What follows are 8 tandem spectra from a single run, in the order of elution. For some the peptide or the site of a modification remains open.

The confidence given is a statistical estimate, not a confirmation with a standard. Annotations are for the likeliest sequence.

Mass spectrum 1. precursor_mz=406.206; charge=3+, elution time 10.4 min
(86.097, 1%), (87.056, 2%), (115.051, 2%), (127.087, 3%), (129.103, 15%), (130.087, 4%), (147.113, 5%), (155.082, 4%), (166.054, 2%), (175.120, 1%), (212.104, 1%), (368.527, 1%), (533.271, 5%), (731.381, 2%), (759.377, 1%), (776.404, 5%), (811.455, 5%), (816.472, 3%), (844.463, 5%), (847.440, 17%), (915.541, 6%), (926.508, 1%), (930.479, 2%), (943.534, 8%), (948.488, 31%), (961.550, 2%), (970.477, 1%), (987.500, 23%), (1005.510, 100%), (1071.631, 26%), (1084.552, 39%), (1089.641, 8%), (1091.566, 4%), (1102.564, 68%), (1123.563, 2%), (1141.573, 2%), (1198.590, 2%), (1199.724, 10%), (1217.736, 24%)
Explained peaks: {"1005.510": "y10", "1102.564": "y11", "1084.552": "y11-H2O", "948.488": "y9", "987.500": "y10-H2O", "847.440": "y8", "533.271": "y5", "776.404": "y7", "155.082": "int. GP", "127.087": "int. GP-CO", "115.051": "b2", "87.056": "a2", "930.479": "y9-H2O", "1141.573": "y12-H2O", "759.377": "y7-NH3", "175.120": "y1", "212.104": "b3"}
Possible sequences: {"GGPGTASRPSSSR": 0.98}
Share of listed intensity explained: 69%
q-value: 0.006
Order not shown by the fragments: S7-R8, P9-S12

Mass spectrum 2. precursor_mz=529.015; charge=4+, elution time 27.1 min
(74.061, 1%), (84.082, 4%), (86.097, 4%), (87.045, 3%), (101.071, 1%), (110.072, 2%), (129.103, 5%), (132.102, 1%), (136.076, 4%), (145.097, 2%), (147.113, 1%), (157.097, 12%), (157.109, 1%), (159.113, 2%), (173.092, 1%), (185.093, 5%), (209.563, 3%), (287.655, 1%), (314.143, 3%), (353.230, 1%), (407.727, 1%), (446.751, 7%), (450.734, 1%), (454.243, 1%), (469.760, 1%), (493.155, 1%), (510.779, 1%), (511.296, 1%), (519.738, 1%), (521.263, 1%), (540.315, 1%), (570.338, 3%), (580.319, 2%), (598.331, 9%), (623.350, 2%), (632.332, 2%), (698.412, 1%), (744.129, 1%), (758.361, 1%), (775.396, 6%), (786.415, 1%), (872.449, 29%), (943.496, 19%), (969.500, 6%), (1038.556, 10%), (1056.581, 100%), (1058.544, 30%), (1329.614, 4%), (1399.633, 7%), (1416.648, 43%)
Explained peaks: nothing assigned
Possible sequences: not identified

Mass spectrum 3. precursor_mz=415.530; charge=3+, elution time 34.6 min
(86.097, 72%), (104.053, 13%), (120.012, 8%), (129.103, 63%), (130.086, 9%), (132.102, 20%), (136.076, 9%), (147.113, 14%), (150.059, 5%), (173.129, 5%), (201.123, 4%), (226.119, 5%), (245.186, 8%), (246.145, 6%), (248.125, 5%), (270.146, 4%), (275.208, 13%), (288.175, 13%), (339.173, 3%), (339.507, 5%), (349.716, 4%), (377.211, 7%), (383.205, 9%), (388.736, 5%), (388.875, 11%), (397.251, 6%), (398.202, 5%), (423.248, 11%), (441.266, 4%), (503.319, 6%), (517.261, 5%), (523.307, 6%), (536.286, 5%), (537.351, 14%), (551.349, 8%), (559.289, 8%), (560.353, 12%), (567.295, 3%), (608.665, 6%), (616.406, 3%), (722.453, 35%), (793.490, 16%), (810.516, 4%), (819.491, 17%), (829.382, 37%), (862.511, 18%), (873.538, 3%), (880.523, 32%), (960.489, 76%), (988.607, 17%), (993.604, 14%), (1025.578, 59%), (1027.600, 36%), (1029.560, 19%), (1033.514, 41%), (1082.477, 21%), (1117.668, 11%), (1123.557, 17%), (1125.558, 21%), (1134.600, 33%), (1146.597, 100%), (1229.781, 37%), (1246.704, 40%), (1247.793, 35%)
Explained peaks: nothing assigned
Possible sequences: no reliable match

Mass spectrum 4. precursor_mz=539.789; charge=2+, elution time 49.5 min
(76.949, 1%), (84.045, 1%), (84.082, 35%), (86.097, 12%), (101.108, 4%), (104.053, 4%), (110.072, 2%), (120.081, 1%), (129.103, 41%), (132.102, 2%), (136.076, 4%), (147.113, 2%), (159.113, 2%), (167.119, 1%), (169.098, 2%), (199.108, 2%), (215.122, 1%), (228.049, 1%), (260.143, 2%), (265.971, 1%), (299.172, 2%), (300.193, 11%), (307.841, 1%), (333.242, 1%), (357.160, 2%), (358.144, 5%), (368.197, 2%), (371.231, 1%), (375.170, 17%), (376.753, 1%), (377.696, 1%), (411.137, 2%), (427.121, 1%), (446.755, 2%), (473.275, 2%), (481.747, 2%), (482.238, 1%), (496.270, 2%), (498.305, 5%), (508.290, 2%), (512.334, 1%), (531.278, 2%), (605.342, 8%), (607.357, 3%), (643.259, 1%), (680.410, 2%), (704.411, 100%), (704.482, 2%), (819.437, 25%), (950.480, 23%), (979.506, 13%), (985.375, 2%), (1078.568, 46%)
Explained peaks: {"704.411": "y6", "1078.568": "p", "84.082": "immonium K-NH3", "819.437": "y7", "950.480": "y8", "375.170": "b3", "358.144": "b3-NH3", "104.053": "immonium M", "101.108": "a1", "136.076": "immonium Y", "607.357": "y5", "357.160": "b3-H2O", "531.278": "p-NH3(2+)", "260.143": "b2", "508.290": "y4"}
Possible sequences: {"KMDPVAYRV": 0.98}
Share of listed intensity explained: 66%
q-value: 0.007
Order not shown by the fragments: A6-V9

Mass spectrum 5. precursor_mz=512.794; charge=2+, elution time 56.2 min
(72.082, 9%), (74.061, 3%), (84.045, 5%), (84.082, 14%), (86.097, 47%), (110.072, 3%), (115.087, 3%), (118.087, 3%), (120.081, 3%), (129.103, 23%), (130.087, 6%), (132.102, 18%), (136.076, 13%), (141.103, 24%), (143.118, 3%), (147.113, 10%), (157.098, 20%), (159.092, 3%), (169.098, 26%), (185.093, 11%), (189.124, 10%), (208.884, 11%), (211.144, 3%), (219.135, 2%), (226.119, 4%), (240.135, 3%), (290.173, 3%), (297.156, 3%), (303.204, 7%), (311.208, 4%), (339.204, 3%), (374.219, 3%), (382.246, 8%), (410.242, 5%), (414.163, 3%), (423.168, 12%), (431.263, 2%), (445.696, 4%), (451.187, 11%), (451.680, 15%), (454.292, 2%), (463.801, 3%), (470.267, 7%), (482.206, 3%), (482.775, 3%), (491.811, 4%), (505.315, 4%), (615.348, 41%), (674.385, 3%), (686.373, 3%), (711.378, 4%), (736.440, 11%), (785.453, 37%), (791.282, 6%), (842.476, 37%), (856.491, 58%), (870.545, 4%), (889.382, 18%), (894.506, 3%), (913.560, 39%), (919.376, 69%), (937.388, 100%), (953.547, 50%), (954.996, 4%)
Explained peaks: {"856.491": "y8", "953.547": "y9", "86.097": "immonium L/I", "615.348": "y5", "785.453": "y7", "169.098": "b2", "141.103": "a2", "132.102": "y1", "382.246": "a5", "84.045": "immonium E-H2O", "410.242": "b5", "226.119": "int. PAG", "339.204": "int. PAGL", "240.135": "b3", "297.156": "b4", "74.061": "immonium T"}
Possible sequences: {"APAGLPRETL": 0.95}
Share of listed intensity explained: 38%
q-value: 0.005
Order not shown by the fragments: P6-T9

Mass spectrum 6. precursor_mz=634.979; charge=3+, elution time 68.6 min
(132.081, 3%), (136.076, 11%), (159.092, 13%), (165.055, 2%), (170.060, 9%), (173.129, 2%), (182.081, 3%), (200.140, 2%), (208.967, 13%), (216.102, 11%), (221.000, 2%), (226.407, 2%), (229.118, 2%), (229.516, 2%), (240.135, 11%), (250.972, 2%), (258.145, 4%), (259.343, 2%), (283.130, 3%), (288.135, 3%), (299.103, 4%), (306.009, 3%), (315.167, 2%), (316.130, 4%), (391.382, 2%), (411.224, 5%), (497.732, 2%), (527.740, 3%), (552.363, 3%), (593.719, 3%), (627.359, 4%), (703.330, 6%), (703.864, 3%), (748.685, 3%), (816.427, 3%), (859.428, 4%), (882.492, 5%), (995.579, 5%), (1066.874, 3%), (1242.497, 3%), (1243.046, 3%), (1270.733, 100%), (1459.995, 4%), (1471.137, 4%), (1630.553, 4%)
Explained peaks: {"159.092": "immonium W", "136.076": "immonium Y", "411.224": "y3", "316.130": "b2", "288.135": "a2", "283.130": "y2", "182.081": "y1"}
Possible sequences: {"WESAKTAAQNLYEKTY": 0.90}
Share of listed intensity explained: 15%
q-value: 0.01
Order not shown by the fragments: W1-E2, S3-E13

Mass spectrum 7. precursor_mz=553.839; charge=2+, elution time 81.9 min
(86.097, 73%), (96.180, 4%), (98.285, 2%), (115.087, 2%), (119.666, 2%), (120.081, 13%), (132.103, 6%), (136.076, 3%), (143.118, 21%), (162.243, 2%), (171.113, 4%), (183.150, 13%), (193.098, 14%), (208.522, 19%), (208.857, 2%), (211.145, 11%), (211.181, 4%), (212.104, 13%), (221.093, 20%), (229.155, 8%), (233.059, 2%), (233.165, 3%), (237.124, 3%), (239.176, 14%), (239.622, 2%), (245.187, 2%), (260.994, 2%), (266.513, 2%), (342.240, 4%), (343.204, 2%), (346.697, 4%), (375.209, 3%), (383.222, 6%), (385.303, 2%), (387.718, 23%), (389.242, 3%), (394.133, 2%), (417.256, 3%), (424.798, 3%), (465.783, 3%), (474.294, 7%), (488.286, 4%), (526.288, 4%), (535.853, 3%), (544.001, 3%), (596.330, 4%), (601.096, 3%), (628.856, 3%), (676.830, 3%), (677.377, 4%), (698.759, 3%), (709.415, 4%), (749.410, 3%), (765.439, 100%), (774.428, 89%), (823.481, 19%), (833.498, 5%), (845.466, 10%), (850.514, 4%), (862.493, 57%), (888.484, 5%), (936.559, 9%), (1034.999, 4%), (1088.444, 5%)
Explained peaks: {"765.439": "b7", "86.097": "immonium L/I", "862.493": "b8", "143.118": "a2", "823.481": "y7", "212.104": "int. PN", "183.150": "int. PL-CO", "211.145": "int. PL", "845.466": "b8-NH3", "936.559": "y8", "132.103": "y1", "383.222": "b7(2+)", "342.240": "y3", "171.113": "b2", "245.187": "y2"}
Possible sequences: {"GLLNRPNPLL": 0.85}
Share of listed intensity explained: 51%
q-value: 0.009
Order not shown by the fragments: G1-L2, N4-N7

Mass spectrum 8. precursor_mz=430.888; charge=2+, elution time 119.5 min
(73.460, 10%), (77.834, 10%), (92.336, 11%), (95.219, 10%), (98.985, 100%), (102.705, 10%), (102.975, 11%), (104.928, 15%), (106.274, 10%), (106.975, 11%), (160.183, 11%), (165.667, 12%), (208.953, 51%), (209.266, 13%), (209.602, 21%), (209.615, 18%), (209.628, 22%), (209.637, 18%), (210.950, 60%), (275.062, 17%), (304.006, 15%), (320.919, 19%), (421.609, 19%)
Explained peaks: nothing assigned
Possible sequences: unassigned

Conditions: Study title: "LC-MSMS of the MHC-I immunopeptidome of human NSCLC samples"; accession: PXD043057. The sample was prepared from Homo sapiens. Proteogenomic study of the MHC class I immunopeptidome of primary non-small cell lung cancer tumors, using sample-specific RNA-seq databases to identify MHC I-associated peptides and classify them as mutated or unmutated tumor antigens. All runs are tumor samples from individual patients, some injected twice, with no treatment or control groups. Recorded for this sample: material: lung tumor tissue; clinical group: non-small cell lung carcinoma; extract: MHC class I immunoprecipitation (W6/32), eluted peptides. Measurement was carried out with no protease digestion. The mass spectrometer used for acquisition was orbitrap.